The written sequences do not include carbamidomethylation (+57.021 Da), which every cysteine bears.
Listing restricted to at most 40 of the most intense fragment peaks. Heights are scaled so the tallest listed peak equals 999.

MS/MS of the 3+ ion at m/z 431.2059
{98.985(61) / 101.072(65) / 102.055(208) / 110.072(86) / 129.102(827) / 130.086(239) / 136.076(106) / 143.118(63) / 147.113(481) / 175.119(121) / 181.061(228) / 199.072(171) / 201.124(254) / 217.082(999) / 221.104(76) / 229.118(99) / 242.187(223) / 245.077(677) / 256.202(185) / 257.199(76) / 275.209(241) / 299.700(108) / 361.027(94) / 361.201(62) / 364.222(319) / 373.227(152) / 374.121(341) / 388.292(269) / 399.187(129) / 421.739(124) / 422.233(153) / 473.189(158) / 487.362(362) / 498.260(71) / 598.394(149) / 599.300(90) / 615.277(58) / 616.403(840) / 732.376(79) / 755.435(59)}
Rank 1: DLEDTEANKEK
Posterior probability: 0.85
Also possible: none
Modified residues: none; Formula: C52H86N14O24; Calculated mass: 1290.5939 Da; Precursor error: +1.5 ppm; Matched intensity: 25%; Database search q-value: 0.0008; Source protein: Structural maintenance of chromosomes protein 3 (SMC3, Q9UQE7); Protein's organism: Homo sapiens; Residues the ladder does not order: D1-L2, E3-D4, T5-E10
Interpreted peaks: 147.11 [y1], 229.12 [b2], 473.19 [b4], 129.10 [y1-H2O], 130.09 [y1-NH3], 201.12 [a2], 102.06 [Imm-E]

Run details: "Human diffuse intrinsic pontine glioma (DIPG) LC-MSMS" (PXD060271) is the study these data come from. Source organism: Homo sapiens. Sample details: material: cells; extract: anti-Flag immunoprecipitation. The proteins were cleaved with trypsin. The instrument was Q Exactive HF, and the fragmentation method was HCD.